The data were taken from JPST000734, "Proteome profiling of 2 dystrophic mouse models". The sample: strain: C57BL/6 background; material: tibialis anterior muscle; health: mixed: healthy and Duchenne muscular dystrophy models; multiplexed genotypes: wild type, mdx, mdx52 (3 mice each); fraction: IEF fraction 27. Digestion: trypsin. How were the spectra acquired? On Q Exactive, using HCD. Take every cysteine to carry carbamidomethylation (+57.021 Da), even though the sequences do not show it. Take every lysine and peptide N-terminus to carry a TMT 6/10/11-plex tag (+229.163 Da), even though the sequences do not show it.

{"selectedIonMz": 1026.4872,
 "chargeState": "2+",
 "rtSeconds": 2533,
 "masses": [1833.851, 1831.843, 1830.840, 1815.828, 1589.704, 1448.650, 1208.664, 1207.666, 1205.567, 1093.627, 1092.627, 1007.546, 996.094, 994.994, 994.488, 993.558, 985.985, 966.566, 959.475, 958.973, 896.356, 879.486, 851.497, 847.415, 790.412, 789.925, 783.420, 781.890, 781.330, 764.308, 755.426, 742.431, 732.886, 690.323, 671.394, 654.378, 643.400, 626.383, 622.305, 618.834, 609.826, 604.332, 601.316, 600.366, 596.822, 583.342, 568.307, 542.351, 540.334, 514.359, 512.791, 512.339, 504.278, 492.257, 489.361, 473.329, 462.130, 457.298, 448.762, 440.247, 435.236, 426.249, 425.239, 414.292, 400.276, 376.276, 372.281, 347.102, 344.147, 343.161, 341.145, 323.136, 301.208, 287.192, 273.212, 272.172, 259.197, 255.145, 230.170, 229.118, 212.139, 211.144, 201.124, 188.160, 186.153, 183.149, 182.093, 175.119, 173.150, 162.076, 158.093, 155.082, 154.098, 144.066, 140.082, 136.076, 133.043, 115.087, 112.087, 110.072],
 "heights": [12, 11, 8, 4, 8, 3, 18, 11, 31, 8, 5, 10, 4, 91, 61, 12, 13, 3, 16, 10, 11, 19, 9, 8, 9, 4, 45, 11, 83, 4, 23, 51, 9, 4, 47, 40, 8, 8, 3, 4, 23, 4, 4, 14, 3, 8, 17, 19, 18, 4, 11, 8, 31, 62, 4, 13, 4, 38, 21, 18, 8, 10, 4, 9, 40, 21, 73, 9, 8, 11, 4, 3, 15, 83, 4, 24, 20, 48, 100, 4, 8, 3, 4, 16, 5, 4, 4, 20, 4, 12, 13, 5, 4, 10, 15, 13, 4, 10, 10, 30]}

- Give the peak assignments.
  cleaved tag at 230.17, prec-CH4SO++ isotope at 994.99, y6 at 781.33, b1 at 287.19, a2 at 372.28, y4 at 492.26, prec-CH4SO++ at 994.49, y2-NH3 at 255.15, b6-CH4SO at 783.42, b2 at 400.28, b5-CH4SO at 654.38, b3 at 457.30, y10 at 1205.57, y2 at 272.17, a1 at 259.20, y1 at 175.12, b4-CH4SO at 540.33, imm. Y at 136.08, y1-NH3 at 158.09, b8-CH4SO at 993.56, y7 at 896.36, imm. R-NH3 at 112.09, int(CEG) at 347.10, b6 at 847.42, y3 at 435.24, b9-CH4SO at 1092.63, int(PLVD) at 425.24, int(DCEG) at 462.13, y6-NH3 at 764.31, imm. C(cam) at 133.04, b4 at 604.33, int(NEP) at 341.15, int(NEP-H2O) at 323.14, y12 at 1448.65

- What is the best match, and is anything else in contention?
  #1 GIGM(ox)NEPLVDCEGYPR - near certain, 99%

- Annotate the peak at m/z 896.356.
  The annotation at m/z 896.356 is y7, which stands for the last 7 residues (DCEGYPR), charge 1+.